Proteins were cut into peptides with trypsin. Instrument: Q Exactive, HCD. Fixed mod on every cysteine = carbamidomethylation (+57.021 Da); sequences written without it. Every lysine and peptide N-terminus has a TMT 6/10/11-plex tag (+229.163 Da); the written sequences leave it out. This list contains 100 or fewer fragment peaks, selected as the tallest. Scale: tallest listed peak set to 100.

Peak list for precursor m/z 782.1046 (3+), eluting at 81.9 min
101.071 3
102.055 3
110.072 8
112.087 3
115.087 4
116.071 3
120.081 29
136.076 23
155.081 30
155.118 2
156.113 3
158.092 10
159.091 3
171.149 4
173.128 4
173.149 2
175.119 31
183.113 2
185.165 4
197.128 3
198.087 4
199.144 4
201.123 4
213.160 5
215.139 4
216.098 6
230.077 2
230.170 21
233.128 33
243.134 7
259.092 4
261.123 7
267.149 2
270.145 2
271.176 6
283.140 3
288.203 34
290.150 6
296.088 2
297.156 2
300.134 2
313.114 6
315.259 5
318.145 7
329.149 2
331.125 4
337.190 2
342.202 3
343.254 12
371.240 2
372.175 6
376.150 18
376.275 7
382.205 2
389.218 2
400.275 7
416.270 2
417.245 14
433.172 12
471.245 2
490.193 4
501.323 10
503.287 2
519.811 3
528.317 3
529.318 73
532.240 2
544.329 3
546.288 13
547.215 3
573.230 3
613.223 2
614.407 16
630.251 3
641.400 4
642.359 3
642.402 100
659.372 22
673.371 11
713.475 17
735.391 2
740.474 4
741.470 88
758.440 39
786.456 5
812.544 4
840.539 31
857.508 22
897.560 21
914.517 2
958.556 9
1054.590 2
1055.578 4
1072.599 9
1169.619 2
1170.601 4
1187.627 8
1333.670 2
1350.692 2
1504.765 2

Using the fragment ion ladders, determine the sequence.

Taking the precursor at m/z 782.1046 with its charge of 3+, we get a neutral mass of 2343.292 Da.

y ladder from the C-terminus, baseline water + proton = 19.018:
y1 175.119: +156.101 = R
y2 288.203: +113.084 = L/I
y3 417.245: +129.042 = E
y4 546.288: +129.043 = E
y5 659.372: +113.084 = L/I
y6 758.440: +99.068 = V
y7 857.508: +99.068 = V
y8 958.556: +101.048 = T
y9 1072.599: +114.043 = N
y10 1187.627: +115.028 = D
y11 1350.692: +163.065 = Y
y13 1504.765: +154.073 = a gap (could be G + P, in either order)
The last y ion falls 839.53 short of MH+, which corresponds to residues not identified by this step

b ions: N-terminus first, starting mass one proton (1.007):
b1 343.254: +342.247 = L/I with the terminal +229.16
b2 400.275: +57.021 = G
b3 529.318: +129.043 = E
b4 642.402: +113.084 = L/I
b5 741.470: +99.068 = V
b6 840.539: +99.069 = V
b7 897.560: +57.021 = G

Given the precursor mass, the b ion at 897.560 and the y ion at 1350.692 break bonds that are 97.05 apart: P

The match is LGELVVGPYDNTVVLEELR (calculated mass 2343.289 Da). These steps cannot tell L from I.

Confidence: very strong
Ions assigned: 102.055 imm. E, 112.087 imm. R-NH3, 136.076 imm. Y, 155.081 int. GP, 158.092 y1-NH3, 171.149 int. VV-CO, 173.128 int. TV-CO, 175.119 y1, 183.113 int. TV-H2O, 185.165 int. LV-CO, 198.087 int. NT-H2O, 199.144 int. VV, 201.123 int. TV, 213.160 int. LV, 215.139 int. EL-CO, 216.098 int. NT, 230.077 int. DN, 230.170 whole tag, 233.128 int. PY-CO, 243.134 int. EL, 259.092 int. EE, 261.123 int. PY, 271.176 y2-NH3, 288.203 y2, 313.114 int. DNT-H2O, 315.259 a1, 318.145 int. GPY, 331.125 int. DNT, 342.202 int. ELV, 343.254 b1, 372.175 int. LEE, 376.150 int. PYD, 400.275 b2, 417.245 y3, 433.172 int. GPYD, 471.245 int. VLEE, 490.193 int. PYDN, 501.323 a3, 529.318 b3, 546.288 y4, 614.407 a4, 642.402 b4, 659.372 y5, 713.475 a5, 741.470 b5, 758.440 y6, 812.544 a6, 840.539 b6, 857.508 y7, 897.560 b7, 958.556 y8, 1054.590 y9-H2O, 1055.578 y9-NH3, 1072.599 y9, 1169.619 y10-H2O, 1170.601 y10-NH3, 1187.627 y10, 1333.670 y11-NH3, 1350.692 y11, 1504.765 y13